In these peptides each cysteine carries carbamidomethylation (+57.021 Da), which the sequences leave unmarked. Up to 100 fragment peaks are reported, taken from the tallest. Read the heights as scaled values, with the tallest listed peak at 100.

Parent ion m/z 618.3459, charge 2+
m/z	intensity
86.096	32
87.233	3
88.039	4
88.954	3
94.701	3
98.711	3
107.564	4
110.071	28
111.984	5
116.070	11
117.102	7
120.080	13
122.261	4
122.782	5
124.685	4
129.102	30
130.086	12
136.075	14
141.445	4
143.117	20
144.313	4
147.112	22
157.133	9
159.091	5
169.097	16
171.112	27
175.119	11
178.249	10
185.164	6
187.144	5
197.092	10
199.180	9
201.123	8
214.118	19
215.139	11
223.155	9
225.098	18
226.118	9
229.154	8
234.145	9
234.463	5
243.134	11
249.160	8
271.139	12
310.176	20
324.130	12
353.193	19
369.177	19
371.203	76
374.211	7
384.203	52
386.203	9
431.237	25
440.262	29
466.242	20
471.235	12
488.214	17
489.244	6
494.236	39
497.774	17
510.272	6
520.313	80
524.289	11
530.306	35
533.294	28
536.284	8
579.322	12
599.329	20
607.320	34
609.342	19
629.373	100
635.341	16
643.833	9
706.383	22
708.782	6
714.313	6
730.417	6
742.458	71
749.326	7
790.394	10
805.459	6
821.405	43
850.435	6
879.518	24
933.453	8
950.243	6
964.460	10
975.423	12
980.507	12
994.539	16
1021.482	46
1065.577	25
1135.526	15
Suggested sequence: AVADHIVVGAGAR 99%
PTMs: none | Molecular formula: C53H90N18O16 | Calculated mass: 1234.6782 Da | Intensity explained: 43% | Cleavages seen: 9 of 12 | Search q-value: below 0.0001 | Residues whose order the peaks leave open: A1-V2, A10-A12
Explained peaks: 86.096 immonium L/I; 88.039 immonium D; 110.071 immonium H; 143.117 a(2); 171.112 b(2); 175.119 y(1); 324.130 internal ADH; 374.211 y(4); 431.237 y(5); 440.262 y(9)^2+; 466.242 a(5); 494.236 b(5); 497.774 y(10)^2+; 524.289 y(11)-H2O^2+; 530.306 y(6); 533.294 y(11)^2+; 579.322 a(6); 607.320 b(6); 609.342 p-H2O^2+; 629.373 y(7); 706.383 b(7); 742.458 y(8); 805.459 b(8); 879.518 y(9); 994.539 y(10); 1065.577 y(11)

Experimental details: Organism(s): Prevotella intermedia ATCC 25611 = DSM 20706. Cells lysed and fractionated; SDS-PAGE into 12 gel segments, in-gel trypsin digestion; Dionex UHPLC with Orbitrap Fusion Lumos, FAIMS, HCD/CID/ETD/EThcD. The protease here was trypsin. Spectrometer: Orbitrap Fusion Lumos.